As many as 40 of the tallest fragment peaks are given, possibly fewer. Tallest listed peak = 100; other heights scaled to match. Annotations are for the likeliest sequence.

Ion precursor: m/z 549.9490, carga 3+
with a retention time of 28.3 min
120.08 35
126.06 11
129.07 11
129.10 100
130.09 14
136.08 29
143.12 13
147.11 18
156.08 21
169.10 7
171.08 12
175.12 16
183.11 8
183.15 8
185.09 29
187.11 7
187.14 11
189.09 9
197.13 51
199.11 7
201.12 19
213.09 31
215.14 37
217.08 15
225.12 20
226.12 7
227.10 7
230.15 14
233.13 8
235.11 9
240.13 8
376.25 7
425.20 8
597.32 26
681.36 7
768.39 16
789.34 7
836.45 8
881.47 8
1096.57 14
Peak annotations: 147.11 y1 +K | 376.25 y3 +TK | 836.45 y7 | 1096.57 y9 +PY | 597.32 y10^2 +P | 129.10 y1-H2O | 130.09 y1-NH3 | 225.12 b2-H2O | 215.14 a2 | 136.08 Y immonium
Peptide: ELDPPPYTMEVTKK
Estimated confidence: 0.90
Modifications: none
Calculated mass: 1646.8226 Da
Error: +1.6 ppm
Explained intensity: 40%
Cleavages seen: 5 of 13
Precursor neutral mass: 1646.825 Da
Cleavage: one end was not made by the enzyme
Order taken from the database: E1-P4, P6-Y7, T8-V11, T12-K13

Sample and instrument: The proteins underwent trypsin digestion. The peptides were measured on Q Exactive.